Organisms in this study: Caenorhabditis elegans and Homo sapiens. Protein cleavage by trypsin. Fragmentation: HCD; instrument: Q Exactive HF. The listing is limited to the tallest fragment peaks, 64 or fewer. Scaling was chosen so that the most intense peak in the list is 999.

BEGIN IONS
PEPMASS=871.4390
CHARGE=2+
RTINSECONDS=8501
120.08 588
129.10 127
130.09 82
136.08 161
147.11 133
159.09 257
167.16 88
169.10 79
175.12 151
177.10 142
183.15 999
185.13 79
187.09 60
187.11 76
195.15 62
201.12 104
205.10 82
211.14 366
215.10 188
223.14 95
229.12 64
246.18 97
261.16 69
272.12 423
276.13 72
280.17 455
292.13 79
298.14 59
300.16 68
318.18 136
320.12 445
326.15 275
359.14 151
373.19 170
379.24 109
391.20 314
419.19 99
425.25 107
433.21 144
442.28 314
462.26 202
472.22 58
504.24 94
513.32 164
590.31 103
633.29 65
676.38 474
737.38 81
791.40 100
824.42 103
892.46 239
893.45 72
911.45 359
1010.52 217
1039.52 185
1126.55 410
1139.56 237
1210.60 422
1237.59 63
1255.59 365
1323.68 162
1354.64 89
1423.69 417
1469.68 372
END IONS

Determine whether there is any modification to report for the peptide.
No, nothing to report.

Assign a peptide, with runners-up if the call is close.
VDGFLAEVSSFQSEVK
Conf.: 0.99

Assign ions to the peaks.
m/z 147.11: y1
m/z 246.18: y2
m/z 462.26: y4
m/z 590.31: y5
m/z 737.38: y6
m/z 824.42: y7
m/z 911.45: y8
m/z 1010.52: y9
m/z 1139.56: y10
m/z 1210.60: y11
m/z 1323.68: y12
m/z 215.10: b2
m/z 272.12: b3
m/z 419.19: b4
m/z 129.10: y1-H2O
m/z 130.09: y1-NH3
m/z 893.45: y8-H2O
m/z 187.11: a2
m/z 391.20: a4
m/z 300.16: int AEV
m/z 318.18: int GFL
m/z 320.12: int DGF
m/z 433.21: int DGFL
m/z 120.08: imm F

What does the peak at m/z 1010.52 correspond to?
At m/z 1010.52: y9, corresponding to the last 9 residues (VSSFQSEVK), charge 1+.